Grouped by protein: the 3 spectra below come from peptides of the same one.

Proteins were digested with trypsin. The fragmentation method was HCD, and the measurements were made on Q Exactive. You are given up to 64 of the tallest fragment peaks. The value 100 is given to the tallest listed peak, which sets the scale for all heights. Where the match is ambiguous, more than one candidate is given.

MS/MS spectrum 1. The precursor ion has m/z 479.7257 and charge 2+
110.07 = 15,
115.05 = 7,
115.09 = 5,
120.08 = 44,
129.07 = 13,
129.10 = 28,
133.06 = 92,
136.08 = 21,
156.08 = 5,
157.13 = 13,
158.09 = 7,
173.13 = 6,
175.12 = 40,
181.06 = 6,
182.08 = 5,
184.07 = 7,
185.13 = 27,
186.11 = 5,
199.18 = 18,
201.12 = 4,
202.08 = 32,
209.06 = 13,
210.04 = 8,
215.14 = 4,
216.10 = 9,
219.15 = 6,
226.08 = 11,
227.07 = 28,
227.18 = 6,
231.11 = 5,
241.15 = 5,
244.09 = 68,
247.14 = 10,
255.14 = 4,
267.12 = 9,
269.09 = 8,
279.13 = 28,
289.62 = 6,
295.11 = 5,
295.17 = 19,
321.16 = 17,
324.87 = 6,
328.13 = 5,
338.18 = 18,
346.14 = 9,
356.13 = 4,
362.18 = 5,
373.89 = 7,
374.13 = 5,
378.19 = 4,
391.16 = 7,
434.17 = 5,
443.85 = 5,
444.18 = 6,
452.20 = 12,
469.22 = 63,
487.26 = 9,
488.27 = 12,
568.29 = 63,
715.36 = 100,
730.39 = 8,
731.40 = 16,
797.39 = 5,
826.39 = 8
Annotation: 120.08 (Imm-F), 136.08 (Imm-Y), 158.09 (y1-NH3), 175.12 (y1), 216.10 (a2), 219.15 (internal-FV-CO), 226.08 (b2-H2O), 227.07 (b2-NH3), 231.11 (internal-VM), 244.09 (b2), 247.14 (internal-FV), 267.12 (internal-MY-CO), 295.11 (internal-MY), 321.16 (y2-NH3), 338.18 (y2), 374.13 (b3-NH3), 378.19 (internal-FVM), 391.16 (b3), 452.20 (y3-NH3), 469.22 (y3), 568.29 (y4), 715.36 (y5), 826.39 (y6-NH3)
Sequence: DQFVMYR
Assignment confidence: high
Also possible: -

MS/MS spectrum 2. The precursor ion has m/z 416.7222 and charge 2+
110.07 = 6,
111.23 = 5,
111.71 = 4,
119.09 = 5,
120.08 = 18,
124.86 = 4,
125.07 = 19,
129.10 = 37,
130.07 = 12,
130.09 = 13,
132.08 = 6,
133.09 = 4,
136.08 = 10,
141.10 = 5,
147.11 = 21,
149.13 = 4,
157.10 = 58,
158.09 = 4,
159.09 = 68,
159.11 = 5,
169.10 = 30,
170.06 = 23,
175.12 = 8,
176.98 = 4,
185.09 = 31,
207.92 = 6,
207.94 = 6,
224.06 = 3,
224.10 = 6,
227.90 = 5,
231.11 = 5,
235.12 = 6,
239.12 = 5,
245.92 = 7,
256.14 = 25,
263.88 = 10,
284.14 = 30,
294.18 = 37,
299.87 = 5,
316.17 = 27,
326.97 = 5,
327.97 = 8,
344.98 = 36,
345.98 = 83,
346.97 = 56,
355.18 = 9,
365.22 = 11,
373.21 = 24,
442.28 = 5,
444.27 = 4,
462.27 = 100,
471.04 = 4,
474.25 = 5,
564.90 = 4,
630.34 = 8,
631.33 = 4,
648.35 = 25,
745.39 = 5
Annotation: 120.08 (Imm-F), 129.10 (y1-H2O), 130.09 (y1-NH3), 141.10 (internal-PA-CO), 147.11 (y1), 157.10 (a2), 159.09 (Imm-W), 169.10 (internal-PA), 185.09 (b2), 256.14 (internal-PW-CO), 284.14 (internal-PW), 294.18 (y2), 316.17 (y5-NH3^2), 355.18 (internal-WPA), 365.22 (y3), 373.21 (y6^2), 462.27 (y4), 648.35 (y5)
Sequence: SPWPAFK
Assignment confidence: high
Also possible: -

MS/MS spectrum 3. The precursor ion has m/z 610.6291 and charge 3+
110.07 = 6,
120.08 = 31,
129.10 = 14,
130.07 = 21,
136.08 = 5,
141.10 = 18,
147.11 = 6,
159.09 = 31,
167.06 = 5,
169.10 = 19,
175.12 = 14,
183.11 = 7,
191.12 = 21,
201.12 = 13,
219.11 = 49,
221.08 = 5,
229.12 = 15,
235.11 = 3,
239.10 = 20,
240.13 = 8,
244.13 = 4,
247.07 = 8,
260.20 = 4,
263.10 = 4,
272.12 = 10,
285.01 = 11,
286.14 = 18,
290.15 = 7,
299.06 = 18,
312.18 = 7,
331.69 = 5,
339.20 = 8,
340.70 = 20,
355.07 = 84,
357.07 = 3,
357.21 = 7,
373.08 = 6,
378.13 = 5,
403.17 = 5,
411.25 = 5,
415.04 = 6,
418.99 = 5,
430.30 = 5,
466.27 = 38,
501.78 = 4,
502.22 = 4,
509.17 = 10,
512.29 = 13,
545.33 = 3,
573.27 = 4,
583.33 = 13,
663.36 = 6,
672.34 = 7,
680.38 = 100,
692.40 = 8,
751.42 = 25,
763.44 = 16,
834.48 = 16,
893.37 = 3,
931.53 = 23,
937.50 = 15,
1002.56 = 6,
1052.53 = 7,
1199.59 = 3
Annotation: 110.07 (Imm-H), 120.08 (Imm-F), 159.09 (Imm-W), 175.12 (y1), 201.12 (a2), 229.12 (b2), 240.13 (internal-APA), 272.12 (internal-DGV), 286.14 (b3), 312.18 (y2), 331.69 (y6-H2O^2), 340.70 (y6^2), 378.13 (internal-DFD), 403.17 (internal-DGVM), 411.25 (y3), 509.17 (internal-MDFD), 512.29 (y4), 583.33 (y5), 663.36 (y6-NH3), 680.38 (y6), 751.42 (y7), 893.37 (b8), 937.50 (y8), 1052.53 (y9), 1199.59 (y10)
Sequence: IDGVMDFDWAPATVHR
Assignment confidence: high
Also possible: -
Probable second peptide in the scan: FAAPAAFDAVLK [z=2] - 147.11 (y1), 219.11 (b2), 260.20 (y2), 290.15 (b3), 430.30 (y4), 545.33 (y5), 692.40 (y6), 763.44 (y7), 834.48 (y8), 931.53 (y9), 1002.56 (y10)

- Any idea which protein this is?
  Eukaryotic translation initiation factor 3 subunit B (PRT1, A0A2J8DTU9).

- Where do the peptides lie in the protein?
  DQFVMYR (169-175), SPWPAFK (313-319), IDGVMDFDWAPATVHR (354-369).

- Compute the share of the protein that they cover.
  The covered part amounts to 30 of 745 residues (4%).